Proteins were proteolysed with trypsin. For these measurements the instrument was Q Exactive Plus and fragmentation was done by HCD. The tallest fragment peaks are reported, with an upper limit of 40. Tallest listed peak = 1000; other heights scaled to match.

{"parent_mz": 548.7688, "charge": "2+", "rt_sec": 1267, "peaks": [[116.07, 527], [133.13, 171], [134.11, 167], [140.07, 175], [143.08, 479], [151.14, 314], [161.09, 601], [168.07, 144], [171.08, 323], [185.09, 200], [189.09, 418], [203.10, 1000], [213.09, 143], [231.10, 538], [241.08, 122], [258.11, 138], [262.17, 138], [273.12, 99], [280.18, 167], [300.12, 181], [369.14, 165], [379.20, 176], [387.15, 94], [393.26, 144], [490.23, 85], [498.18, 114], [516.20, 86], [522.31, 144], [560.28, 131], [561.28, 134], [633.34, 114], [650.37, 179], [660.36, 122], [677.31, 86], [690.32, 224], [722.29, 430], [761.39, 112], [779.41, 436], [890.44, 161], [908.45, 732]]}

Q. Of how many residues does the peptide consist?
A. Peptide length = 9 residues.

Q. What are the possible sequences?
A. STEEQELEK(+4.03) - firm

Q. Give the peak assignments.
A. y1+ = 151.14, y2+ = 280.18, y3+ = 393.26, y4+ = 522.31, y5+ = 650.37, y6+ = 779.41, y7+ = 908.45, b2+ = 189.09, y1-H2O+ = 133.13, y1-NH3+ = 134.11, y2-H2O+ = 262.17, y5-NH3+ = 633.34, y7-H2O+ = 890.44, b2-H2O+ = 171.08, b3-H2O+ = 300.12, a2+ = 161.09, internal TE-CO = 203.10, internal TE-H2O = 213.09, internal TE = 231.10, internal EQ = 258.11, internal EEQ-H2O = 369.14, internal EEQ = 387.15, internal EEQE = 516.20

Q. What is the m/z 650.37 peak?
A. The peak at m/z 650.37 belongs to y5+, i.e. the last 5 residues (QELEK), charge 1+.

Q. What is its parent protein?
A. Targeting protein for Xklp2 (TPX2, Q9ULW0), residues 209 to 217.

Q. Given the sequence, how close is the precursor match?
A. Taking 548.7690 as the calculated m/z, the error equals -0.3 ppm.

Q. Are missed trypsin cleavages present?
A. None.